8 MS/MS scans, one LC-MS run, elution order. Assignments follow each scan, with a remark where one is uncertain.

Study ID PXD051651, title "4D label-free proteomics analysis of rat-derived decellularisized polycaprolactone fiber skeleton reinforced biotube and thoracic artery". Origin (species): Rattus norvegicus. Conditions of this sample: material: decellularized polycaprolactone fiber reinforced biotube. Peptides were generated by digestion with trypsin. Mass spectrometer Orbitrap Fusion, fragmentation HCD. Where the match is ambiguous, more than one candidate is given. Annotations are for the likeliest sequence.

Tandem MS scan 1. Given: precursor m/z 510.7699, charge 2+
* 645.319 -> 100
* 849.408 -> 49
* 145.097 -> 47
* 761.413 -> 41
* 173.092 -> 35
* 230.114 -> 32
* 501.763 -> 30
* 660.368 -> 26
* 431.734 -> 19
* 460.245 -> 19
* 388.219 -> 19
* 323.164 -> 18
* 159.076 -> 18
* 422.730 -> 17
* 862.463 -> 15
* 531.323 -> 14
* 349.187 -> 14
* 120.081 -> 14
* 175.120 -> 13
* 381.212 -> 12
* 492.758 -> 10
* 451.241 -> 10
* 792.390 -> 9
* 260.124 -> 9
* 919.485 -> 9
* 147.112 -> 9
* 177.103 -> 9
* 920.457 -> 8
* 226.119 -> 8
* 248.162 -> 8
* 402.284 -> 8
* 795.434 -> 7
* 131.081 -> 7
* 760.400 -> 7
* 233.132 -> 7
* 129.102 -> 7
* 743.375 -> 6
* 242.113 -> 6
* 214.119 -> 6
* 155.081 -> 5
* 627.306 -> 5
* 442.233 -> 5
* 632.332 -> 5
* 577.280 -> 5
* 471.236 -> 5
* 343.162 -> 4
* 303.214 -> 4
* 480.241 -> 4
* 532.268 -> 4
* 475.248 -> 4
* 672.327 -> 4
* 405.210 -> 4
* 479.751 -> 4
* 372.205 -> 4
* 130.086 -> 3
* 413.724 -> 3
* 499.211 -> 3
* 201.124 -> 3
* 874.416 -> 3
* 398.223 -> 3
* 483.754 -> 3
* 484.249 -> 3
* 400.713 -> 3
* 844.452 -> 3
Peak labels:
y1	175.120
y2	303.214
y3	402.284
y4	531.323
y5	660.368
y6	761.413
y6++	381.212
y7	862.463
y7++	431.734
y8	919.485
y8++	460.245
b2	159.076
b3	260.124
y6-H2O++	372.205
y7-H2O	844.452
y7-H2O++	422.730
y8-H2O++	451.241
b3-H2O	242.113
b4-H2O	343.162
a2	131.081
precursor-H2O++	501.763
Suggested sequence: TGTTEEVKR (99%)

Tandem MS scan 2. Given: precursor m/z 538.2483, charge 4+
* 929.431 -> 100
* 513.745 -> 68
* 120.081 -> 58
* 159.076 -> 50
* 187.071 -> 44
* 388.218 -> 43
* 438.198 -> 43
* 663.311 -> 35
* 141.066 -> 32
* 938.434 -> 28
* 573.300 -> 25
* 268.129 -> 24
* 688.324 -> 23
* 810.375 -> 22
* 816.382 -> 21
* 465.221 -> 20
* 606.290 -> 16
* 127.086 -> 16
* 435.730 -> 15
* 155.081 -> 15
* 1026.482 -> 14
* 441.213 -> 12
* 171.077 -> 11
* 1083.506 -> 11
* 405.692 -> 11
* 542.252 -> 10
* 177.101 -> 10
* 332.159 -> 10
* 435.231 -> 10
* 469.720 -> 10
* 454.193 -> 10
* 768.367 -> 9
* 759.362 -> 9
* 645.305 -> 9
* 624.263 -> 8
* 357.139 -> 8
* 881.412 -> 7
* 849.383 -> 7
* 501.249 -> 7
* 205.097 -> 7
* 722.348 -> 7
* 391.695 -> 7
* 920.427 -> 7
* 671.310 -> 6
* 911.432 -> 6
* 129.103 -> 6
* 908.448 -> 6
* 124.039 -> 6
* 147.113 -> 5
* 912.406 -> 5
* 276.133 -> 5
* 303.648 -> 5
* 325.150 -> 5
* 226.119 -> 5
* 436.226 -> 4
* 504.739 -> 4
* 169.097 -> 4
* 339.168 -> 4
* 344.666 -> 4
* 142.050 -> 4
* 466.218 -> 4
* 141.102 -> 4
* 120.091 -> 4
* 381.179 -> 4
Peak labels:
y1	147.113
y4	388.218
y6	573.300
y7	688.324
y7++	344.666
y8	759.362
y9	816.382
y10	929.431
y10++	465.221
y11	1026.482
y11++	513.745
y12	1083.506
y12++	542.252
b2	187.071
b4	357.139
b5	454.193
b7	624.263
y1-H2O	129.103
y10-NH3	912.406
y11-H2O++	504.739
a2	159.076
internal GP-CO	127.086
internal PA-CO	141.102
internal GP	155.081
internal PA	169.097
internal P(ox)G	171.077
internal GF-CO	177.101
internal GF	205.097
internal GPA	226.119
internal P(ox)GP	268.129
internal AGF	276.133
internal GPP(ox)G	325.150
internal P(ox)GPA	339.168
internal P(ox)GPP(ox)	381.179
internal P(ox)GPP(ox)G	438.198
internal PAGFAG	501.249
immonium F	120.081
Suggested sequence: GEP(ox)GPP(ox)GPAGFAGPP(ox)GADGQP(ox)GAK (70%)

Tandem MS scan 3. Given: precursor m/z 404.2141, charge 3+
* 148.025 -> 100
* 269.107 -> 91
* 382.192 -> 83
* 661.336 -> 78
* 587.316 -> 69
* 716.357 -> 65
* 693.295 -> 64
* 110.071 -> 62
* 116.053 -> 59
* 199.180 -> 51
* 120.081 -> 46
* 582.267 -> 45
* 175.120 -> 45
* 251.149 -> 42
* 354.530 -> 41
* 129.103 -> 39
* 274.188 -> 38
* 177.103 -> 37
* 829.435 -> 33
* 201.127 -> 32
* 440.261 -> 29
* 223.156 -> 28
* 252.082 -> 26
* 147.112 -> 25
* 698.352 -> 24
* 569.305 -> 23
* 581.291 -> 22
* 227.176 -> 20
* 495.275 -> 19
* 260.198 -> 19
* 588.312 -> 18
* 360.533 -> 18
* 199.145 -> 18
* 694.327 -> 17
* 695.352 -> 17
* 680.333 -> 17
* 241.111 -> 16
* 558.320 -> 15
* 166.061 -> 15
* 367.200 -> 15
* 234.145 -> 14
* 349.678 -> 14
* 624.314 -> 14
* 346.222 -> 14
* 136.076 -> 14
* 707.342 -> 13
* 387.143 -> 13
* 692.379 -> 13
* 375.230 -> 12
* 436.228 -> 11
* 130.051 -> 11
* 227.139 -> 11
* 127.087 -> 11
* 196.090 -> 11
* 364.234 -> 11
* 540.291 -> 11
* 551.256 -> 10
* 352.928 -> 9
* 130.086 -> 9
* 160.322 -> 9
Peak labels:
y1	175.120
y2	274.188
y3	375.230
y5	587.316
y6	716.357
y7	829.435
y9++	540.291
y9+++	360.533
b2	269.107
b3	382.192
b4	495.275
b5	624.314
y4-H2O	440.261
y5-H2O	569.305
y6-H2O	698.352
y6-H2O++	349.678
a2	241.111
internal HLL	364.234
immonium H	110.071
Suggested sequence: MHLLEET(-h2o)TVR (70%) / MHLLEETT(-h2o)VR (15%) / MHLLEE(-h2o)TTVR (5%)

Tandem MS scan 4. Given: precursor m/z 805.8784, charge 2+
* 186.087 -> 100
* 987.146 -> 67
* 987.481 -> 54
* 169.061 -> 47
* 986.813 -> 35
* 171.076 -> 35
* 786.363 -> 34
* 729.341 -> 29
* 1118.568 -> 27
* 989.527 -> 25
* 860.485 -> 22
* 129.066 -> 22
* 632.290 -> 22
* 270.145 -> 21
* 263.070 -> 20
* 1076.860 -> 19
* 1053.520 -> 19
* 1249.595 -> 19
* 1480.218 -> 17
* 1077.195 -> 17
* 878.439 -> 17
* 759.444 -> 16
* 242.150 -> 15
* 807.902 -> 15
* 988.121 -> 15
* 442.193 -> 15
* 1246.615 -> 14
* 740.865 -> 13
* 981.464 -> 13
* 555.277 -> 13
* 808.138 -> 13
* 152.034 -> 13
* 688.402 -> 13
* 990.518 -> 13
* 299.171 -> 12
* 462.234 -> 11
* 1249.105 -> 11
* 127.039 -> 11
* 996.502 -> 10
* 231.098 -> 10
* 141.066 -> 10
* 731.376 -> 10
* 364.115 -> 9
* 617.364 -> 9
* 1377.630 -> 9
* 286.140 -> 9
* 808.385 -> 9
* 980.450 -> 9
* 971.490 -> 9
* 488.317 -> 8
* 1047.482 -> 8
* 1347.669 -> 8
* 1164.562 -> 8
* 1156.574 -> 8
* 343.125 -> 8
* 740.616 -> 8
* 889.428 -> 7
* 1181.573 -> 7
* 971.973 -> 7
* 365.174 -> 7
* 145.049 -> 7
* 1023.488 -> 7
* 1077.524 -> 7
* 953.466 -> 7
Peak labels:
y4	488.317
y5	617.364
y6	688.402
y7	759.444
y8	860.485
y9	989.527
y10	1118.568
y11	1246.615
y12	1347.669
b2	263.070
b3	364.115
Suggested sequence: M(ox)DTQEETAAELSLR as its M+1 isotope (90%)

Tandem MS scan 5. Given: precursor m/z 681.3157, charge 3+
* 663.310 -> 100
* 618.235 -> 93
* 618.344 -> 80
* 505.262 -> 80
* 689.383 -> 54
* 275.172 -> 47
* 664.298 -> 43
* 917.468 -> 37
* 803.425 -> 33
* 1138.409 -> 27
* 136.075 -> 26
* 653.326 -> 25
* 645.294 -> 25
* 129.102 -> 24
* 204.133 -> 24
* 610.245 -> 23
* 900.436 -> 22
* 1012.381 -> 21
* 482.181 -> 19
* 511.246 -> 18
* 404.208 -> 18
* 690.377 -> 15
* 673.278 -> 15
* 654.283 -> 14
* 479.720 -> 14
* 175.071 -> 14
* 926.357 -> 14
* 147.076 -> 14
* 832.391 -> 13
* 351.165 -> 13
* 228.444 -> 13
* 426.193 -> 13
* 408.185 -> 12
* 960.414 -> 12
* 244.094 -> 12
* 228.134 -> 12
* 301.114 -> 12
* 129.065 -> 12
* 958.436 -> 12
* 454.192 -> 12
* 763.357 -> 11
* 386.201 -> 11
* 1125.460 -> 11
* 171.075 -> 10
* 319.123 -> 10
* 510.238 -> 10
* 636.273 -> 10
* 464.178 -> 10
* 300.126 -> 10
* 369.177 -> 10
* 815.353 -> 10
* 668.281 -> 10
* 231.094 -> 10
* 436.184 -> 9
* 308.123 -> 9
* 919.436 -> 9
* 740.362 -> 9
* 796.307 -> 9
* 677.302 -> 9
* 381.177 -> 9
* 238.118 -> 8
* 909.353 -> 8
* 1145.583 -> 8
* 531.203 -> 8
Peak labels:
y2	204.133
y3	275.172
y4	404.208
y5	505.262
y6	618.344
y7	689.383
y8	803.425
y9	917.468
y11	1145.583
b2	175.071
b4	319.123
b5	482.181
b6	610.245
b8	796.307
b10	1012.381
b11	1125.460
y1-H2O	129.102
y4-H2O	386.201
y9-NH3	900.436
b3-H2O	244.094
b4-H2O	301.114
b5-H2O	464.178
a2	147.076
a5	454.192
internal AG	129.065
internal LN	228.134
internal SGY	308.123
internal SGYQ	436.184
immonium Y	136.075
Suggested sequence: SSSGYQGETDLNNAITEAGK (99%)

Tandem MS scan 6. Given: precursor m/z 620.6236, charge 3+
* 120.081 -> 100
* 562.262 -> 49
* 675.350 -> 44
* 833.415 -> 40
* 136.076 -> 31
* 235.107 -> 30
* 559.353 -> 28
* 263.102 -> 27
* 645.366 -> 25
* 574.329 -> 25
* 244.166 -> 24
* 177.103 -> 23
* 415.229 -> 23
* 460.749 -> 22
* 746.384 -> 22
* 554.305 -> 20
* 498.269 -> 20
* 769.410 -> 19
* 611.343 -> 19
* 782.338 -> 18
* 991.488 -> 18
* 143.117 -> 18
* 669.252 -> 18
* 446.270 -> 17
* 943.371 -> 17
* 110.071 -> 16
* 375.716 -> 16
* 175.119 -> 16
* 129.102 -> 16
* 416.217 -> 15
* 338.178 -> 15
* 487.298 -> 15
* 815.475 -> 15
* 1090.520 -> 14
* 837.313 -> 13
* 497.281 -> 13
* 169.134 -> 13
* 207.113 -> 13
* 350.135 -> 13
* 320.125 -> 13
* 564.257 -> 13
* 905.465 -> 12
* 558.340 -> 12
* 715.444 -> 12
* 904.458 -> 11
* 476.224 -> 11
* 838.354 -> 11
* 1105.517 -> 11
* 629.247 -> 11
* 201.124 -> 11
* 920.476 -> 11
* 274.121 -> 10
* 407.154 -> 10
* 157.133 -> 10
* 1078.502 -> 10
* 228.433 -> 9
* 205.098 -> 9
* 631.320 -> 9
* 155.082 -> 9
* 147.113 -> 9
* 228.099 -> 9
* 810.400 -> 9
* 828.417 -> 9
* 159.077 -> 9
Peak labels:
y1	147.113
y2	244.166
y4	415.229
y5	562.262
y6	675.350
y6++	338.178
y7	746.384
y8	833.415
y9	904.458
y10	991.488
b2	263.102
b3	350.135
b6	669.252
b7	782.338
y1-H2O	129.102
y5-CH4SO	498.269
a2	235.107
internal SA	159.077
internal FG-CO	177.103
internal LS	201.124
internal FG	205.098
internal FGD	320.125
internal DSFG	407.154
immonium F	120.081
y9 M+1	905.465
Suggested sequence: FDSFGDLSSASAIM(ox)GNPK (99%)

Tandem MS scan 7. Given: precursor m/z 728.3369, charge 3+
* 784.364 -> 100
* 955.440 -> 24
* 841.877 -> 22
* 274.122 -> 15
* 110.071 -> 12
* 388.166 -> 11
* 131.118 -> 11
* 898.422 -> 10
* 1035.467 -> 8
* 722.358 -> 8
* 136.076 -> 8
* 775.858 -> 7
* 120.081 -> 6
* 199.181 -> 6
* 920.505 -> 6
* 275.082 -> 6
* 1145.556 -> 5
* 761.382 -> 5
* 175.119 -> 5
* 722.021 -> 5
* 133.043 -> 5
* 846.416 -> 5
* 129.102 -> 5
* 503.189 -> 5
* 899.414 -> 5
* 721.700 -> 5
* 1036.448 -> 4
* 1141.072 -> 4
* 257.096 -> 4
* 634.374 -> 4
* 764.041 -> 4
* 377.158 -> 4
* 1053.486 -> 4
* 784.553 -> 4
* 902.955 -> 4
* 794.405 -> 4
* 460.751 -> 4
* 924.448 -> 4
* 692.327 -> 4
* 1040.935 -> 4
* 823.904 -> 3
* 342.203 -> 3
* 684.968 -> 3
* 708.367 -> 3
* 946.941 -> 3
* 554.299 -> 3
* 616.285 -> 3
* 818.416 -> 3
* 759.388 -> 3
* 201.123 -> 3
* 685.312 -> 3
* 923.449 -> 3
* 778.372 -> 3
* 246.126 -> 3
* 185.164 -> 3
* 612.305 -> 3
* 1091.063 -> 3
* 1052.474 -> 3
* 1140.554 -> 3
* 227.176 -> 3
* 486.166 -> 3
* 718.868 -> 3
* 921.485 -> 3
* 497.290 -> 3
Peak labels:
y1	175.119
y10++	612.305
y11++	692.327
y13++	784.364
y14++	841.877
y15++	898.422
y16++	955.440
y17++	1035.467
b2	274.122
b3	388.166
b5	616.285
y13-NH3++	775.858
y16-NH3++	946.941
a2	246.126
internal C(cam)N	275.082
internal C(cam)NID	503.189
immonium F	120.081
immonium C(cam)	133.043
Suggested sequence: IC(cam)NIDPSC(cam)GFGNWRPSFR (90%)

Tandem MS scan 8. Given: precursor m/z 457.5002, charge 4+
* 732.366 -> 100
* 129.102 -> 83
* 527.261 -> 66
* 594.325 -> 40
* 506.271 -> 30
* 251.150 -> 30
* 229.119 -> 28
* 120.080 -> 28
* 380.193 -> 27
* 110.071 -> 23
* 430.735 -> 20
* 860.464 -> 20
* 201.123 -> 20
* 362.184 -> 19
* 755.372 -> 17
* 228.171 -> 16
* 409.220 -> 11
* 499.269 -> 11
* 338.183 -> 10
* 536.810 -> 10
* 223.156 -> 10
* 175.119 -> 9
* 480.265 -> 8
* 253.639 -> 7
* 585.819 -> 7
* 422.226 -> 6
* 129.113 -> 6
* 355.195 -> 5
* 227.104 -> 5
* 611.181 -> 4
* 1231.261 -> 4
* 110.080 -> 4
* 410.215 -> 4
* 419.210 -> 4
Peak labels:
y1	175.119
y2	338.183
y3	409.220
y4	506.271
y4++	253.639
y6	732.366
y7	860.464
y7++	430.735
y8++	480.265
y9++	536.810
y10++	594.325
b2	251.150
b3	380.193
b4	527.261
b6	755.372
b3-H2O	362.184
a2	223.156
a4	499.269
internal LD-CO	201.123
internal PE	227.104
internal VK	228.171
internal LD	229.119
internal KPE	355.195
immonium H	110.071
immonium F	120.080
immonium R	129.113
Suggested sequence: HLEFLDLVKPEPAYR (99%)